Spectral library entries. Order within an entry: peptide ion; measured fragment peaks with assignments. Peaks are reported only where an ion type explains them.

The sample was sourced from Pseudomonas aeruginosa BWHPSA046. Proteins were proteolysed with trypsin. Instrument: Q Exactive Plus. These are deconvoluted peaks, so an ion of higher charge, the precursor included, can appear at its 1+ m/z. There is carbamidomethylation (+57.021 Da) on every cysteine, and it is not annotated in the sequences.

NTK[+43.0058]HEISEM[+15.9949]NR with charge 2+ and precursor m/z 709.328
110.07 16 immonium H
175.12 41 y1
216.10 12 b2
496.26 11 a4
507.23 11 b4-NH3
524.26 15 b4
588.27 12 y5-CH4SO
601.79 17 y9 2+
652.27 21 y5
653.30 12 b5
677.33 63 precursor-CH4SO 2+
700.81 100 precursor-NH3 2+
765.35 50 y6
830.40 37 y7-CH4SO
894.39 73 y7
967.46 49 y8-CH4SO
1031.46 84 y8
Estimated confidence: high